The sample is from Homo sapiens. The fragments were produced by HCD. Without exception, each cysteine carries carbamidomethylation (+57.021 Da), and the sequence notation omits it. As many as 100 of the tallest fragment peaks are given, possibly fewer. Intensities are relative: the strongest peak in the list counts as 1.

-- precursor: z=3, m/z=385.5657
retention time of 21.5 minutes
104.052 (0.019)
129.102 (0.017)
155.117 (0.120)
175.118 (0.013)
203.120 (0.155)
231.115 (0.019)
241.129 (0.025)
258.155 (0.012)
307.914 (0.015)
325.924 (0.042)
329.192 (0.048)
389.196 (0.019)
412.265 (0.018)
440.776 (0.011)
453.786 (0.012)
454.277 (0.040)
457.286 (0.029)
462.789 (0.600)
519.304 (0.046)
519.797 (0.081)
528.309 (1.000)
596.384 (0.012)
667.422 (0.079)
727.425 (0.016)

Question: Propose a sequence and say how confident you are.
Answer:
- VMTRPIKGPR (0.99)

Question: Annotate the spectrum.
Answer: 528.309 [y9++]; 462.789 [y8++]; 203.120 [a2]; 519.797 [y9-NH3++]; 667.422 [y6]; 329.192 [y3]; 519.304 [y9-H2O++]; 454.277 [y8-NH3++]; 457.286 [y4]; 231.115 [b2]; 389.196 [internal-MTR]; 104.052 [immonium M]; 412.265 [y7++]; 175.118 [y1]; 258.155 [internal-TR]; 453.786 [y8-H2O++]

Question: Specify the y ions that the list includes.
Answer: y1, y3, y4, y6, y7, y8 and y9.

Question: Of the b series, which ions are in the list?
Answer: b2.

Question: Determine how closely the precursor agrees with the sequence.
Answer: The theoretical m/z is 385.5657, which gives an error of -0.1 ppm.

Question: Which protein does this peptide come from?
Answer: Fibulin-5 (FBLN5, Q9UBX5), residues 405 to 414.